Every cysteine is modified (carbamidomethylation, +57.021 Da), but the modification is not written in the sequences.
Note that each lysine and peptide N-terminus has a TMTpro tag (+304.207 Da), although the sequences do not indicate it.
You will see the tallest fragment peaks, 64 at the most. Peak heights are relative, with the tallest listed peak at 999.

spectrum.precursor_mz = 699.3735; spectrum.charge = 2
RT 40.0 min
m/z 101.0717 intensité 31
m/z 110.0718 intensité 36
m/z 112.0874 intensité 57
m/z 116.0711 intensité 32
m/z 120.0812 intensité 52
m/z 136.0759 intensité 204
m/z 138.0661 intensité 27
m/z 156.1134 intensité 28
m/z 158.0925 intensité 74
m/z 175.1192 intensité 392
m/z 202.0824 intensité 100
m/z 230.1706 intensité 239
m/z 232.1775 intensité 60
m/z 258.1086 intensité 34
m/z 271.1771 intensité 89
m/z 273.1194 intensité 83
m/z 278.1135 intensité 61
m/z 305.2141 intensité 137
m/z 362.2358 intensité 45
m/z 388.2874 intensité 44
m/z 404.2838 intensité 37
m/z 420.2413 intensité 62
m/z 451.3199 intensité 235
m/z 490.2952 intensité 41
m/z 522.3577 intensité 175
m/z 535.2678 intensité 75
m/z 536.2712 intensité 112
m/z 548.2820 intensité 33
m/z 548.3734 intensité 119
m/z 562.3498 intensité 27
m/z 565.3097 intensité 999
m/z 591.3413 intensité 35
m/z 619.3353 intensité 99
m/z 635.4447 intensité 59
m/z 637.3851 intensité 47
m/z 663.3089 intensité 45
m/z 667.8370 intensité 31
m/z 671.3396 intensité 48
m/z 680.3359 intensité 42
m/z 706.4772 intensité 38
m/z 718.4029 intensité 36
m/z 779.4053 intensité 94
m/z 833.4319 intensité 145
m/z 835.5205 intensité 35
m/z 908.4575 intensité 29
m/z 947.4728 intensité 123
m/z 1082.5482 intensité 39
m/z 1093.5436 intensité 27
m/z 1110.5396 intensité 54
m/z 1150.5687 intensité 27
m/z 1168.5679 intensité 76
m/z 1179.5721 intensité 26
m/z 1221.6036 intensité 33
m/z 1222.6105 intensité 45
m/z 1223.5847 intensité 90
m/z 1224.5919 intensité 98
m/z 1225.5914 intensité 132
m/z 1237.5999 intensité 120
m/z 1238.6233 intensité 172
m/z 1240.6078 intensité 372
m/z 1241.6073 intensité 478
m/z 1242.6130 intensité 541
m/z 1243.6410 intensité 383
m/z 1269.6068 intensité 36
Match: GQEVDGGYLR, probability 99%
Formula: C54[13C]7H97N15[15N]2O20
Intensity explained: 39%
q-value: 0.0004
Peak identities: 565.31 y5 | 175.12 y1 | 136.08 Imm-Y | 833.43 b5 | 305.21 intact tag | 947.47 b7 | 619.34 b3 | 779.41 y7 | 271.18 y2-NH3 | 158.09 y1-NH3 | 278.11 internal GGY | 112.09 Imm-R-NH3 | 1110.54 b8 | 663.31 y6-NH3 | 362.24 b1 | 680.34 y6 | 490.30 b2 | 1082.55 a8 | 718.40 b4 | 591.34 a3 | 548.28 y5-NH3 | 101.07 Imm-Q

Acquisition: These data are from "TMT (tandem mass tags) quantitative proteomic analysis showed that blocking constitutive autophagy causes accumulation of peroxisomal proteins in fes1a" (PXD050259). The sample derives from Arabidopsis thaliana. The study asks how autophagy contributes to acquired thermotolerance in Arabidopsis lacking the HSP70 co-chaperone FES1a. atg7 and atg7 fes1a seedlings were heat-acclimated, exposed to lethal heat stress and allowed to recover for 24 h, with unstressed seedlings as controls, in three biological replicates. Proteomes were compared by TMT quantitative proteomics. enzyme=trypsin. Fragmentation was carried out by HCD, with Q Exactive HF as the instrument.